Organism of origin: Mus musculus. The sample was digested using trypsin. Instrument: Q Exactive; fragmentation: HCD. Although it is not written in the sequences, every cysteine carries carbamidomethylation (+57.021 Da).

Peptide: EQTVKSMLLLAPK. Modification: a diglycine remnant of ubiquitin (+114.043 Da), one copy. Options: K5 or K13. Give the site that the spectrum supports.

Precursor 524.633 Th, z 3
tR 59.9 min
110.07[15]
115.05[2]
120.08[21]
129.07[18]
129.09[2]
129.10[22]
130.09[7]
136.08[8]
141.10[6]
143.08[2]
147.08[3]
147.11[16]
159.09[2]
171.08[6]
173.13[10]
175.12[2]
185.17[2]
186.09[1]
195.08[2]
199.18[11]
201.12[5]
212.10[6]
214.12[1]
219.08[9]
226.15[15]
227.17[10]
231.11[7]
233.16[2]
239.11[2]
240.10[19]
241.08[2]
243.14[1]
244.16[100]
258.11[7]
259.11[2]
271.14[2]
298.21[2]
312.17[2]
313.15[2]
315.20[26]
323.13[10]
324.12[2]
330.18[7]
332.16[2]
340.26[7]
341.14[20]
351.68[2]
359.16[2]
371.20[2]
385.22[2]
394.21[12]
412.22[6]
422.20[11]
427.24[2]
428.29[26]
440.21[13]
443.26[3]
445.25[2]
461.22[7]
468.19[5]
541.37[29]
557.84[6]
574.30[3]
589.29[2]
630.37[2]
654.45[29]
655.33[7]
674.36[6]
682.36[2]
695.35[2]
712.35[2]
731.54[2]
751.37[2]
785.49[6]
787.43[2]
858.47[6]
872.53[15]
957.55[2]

It sits on K5: EQTVK(gg)SMLLLAPK. The ions y2+ at 244.16, y5+ at 541.37 and y6+ at 654.45 fit K5 and not K13.

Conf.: high, 99%
Labelled peaks:
* 147.11 = y1+
* 244.16 = y2+
* 315.20 = y3+
* 428.29 = y4+
* 541.37 = y5+
* 654.45 = y6+
* 785.49 = y7+
* 872.53 = y8+
* 557.84 = y9++
* 258.11 = b2+
* 359.16 = b3+
* 129.10 = y1-H2O+
* 130.09 = y1-NH3+
* 226.15 = y2-H2O+
* 240.10 = b2-H2O+
* 241.08 = b2-NH3+
* 341.14 = b3-H2O+
* 440.21 = b4-H2O+
* 173.13 = int TV-CO
* 199.18 = int LL-CO
* 201.12 = int TV
* 219.08 = int SM
* 227.17 = int LL
* 298.21 = int LLA
* 312.17 = int K(gg)S-H2O
* 330.18 = int K(gg)S
* 332.16 = int SML
* 340.26 = int LLL
* 443.26 = int TVK(gg)
* 445.25 = int SMLL
* 461.22 = int K(gg)SM
* 574.30 = int K(gg)SML